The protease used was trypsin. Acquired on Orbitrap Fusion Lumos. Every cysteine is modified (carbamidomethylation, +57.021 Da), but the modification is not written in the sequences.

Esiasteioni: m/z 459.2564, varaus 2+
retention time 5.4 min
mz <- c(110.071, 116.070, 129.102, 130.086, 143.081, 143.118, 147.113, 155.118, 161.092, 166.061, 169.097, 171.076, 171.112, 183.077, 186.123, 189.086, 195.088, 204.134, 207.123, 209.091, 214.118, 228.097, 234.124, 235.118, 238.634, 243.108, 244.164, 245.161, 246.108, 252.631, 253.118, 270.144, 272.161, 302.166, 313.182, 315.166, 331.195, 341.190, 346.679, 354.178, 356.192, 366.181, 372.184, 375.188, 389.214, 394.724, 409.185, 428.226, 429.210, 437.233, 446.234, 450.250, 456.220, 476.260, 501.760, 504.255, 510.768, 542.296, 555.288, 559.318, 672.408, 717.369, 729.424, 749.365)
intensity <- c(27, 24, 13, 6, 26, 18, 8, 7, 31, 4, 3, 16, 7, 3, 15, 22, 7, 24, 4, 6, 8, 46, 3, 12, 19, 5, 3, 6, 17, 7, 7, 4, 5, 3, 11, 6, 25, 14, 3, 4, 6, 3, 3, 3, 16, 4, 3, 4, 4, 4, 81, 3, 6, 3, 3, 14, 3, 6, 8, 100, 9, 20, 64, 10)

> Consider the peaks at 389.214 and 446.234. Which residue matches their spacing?
Between the peaks lies a gap of 57.020, matching glycine (G), for which the residue mass is 57.021.

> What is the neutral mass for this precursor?
(m/z − 1.00728) × 2 = 916.498 Da.

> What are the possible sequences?
STGILGGQGK
P(correct): 0.99

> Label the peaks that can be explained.
y1 (147.11); y2 (204.13); y4 (389.21); y5 (446.23); y6 (559.32); y7 (672.41); y8 (729.42); b2 (189.09); b3 (246.11); y1-H2O (129.10); y1-NH3 (130.09); y2-H2O (186.12); y3-NH3 (315.17); y4-NH3 (372.18); y5-NH3 (429.21); y6-NH3 (542.30); b2-H2O (171.08); b3-H2O (228.10); a2 (161.09); p-H2O²⁺ (450.25); GI-CO internal (143.12); GI internal (171.11); GGQ internal (243.11); TGI internal (272.16); LGGQ internal (356.19)

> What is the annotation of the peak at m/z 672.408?
The signal at m/z 672.408 corresponds to y7, namely the last 7 residues (ILGGQGK), charge 1+.

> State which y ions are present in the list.
y1, y2, y4, y5, y6, y7 and y8.

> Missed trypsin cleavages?
No missed cleavages.

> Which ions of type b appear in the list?
b2 and b3.